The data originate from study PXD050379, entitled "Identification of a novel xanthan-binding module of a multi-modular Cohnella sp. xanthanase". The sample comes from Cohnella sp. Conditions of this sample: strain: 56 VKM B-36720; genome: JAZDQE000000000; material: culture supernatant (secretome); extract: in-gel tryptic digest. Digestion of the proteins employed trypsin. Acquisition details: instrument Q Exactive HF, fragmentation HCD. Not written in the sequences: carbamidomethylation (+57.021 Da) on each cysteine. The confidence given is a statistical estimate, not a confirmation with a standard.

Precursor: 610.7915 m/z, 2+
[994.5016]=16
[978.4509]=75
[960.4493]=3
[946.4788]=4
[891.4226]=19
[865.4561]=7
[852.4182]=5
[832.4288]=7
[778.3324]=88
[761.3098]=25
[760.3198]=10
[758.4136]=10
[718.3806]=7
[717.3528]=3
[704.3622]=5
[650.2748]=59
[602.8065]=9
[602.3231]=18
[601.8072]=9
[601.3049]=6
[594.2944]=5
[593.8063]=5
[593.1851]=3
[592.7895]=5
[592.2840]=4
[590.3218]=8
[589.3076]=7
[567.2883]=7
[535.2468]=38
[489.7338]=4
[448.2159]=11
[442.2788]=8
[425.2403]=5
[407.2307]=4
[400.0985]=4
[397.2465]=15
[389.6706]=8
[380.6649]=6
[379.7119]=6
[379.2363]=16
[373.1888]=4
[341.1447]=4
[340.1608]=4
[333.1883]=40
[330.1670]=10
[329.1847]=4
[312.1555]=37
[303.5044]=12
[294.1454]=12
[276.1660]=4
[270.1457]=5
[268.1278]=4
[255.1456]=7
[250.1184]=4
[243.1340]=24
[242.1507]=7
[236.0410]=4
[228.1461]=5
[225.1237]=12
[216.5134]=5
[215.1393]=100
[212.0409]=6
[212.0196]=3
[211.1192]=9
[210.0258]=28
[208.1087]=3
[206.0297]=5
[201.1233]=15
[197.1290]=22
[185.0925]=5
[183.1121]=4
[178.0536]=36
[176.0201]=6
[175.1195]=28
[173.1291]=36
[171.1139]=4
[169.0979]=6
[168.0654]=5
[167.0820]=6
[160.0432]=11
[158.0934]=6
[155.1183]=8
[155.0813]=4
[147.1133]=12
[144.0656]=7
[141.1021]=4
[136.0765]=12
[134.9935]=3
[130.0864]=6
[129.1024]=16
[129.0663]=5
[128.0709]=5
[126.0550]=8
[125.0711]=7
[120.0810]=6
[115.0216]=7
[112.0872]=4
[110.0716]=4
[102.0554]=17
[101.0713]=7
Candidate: EISIQDSDGTR [99%]
PTMs: none
Formula: C48H81N15O22
Theoretical neutral mass: 1219.5681 Da
Matched intensity: 56%
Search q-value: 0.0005
Measured neutral mass: 1219.568 Da
Residues whose order the peaks leave open: E1-I2
Explained peaks: 175.12 is y1, 276.17 is y2, 333.19 is y3, 448.22 is y4, 535.25 is y5, 268.13 is y5^2+, 650.27 is y6, 778.33 is y7, 389.67 is y7^2+, 891.42 is y8, 978.45 is y9, 489.73 is y9^2+, 243.13 is b2, 330.17 is b3, 158.09 is y1-NH3, 760.32 is y7-H2O, 761.31 is y7-NH3, 380.66 is y7-H2O^2+, 225.12 is b2-H2O, 312.16 is b3-H2O, 425.24 is b4-H2O, 102.06 is a1, 215.14 is a2, 173.13 is internal IS-CO, 183.11 is internal IS-H2O, 201.12 is internal IS, 242.15 is internal IQ, 329.18 is internal SIQ, 101.07 is Q immonium, 112.09 is R-NH3 immonium